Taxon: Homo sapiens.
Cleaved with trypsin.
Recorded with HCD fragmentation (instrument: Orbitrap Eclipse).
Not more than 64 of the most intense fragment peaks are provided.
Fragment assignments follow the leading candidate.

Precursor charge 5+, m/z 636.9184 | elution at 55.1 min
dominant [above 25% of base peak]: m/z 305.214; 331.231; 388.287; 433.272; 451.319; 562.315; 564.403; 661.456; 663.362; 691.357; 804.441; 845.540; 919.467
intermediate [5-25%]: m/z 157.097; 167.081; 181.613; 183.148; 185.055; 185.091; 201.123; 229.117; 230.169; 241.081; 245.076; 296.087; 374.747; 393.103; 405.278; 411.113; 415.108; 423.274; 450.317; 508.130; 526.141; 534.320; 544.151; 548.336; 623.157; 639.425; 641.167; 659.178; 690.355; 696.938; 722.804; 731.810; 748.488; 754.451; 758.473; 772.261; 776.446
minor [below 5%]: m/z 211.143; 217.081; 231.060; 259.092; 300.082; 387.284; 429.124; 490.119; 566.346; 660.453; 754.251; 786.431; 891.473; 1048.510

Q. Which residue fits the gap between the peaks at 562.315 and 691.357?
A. Spacing 129.042 -> glutamate (E), residue mass 129.043.

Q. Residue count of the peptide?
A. Peptide length = 19 residues.

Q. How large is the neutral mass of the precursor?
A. By the relation M = (m/z − 1.00728) × 5, M is 3179.556 Da.

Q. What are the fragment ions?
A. int PS-CO 157.097, int PS-H2O 167.081, int PI-CO 183.148, int PS 185.091, int ID-CO 201.123, int PI 211.143, int DE-CO 217.081, int ID 229.117, int DD 231.060, int EE-H2O 241.081, int DE 245.076, int EE 259.092, intact tag 305.214, y3²⁺ 331.231, y4²⁺ 374.747, a1 405.278, y5²⁺ 423.274, b1 433.272, y1 451.319, a2 534.320, int DK(tmtpro) 548.336, b2 562.315, y2 564.403, y6²⁺ 639.425, y3 661.456, a3 663.362, b3 691.357, y7²⁺ 696.938, y4 748.488, y8²⁺ 754.451, a4 776.446, b4-H2O 786.431, b4 804.441, y5 845.540, a5 891.473, b5 919.467, b6 1048.510

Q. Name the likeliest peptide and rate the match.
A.
1. (tmtpro)-QEEIDES(ph)DDDLDDK(tmtpro)PSPIK(tmtpro) - 0.99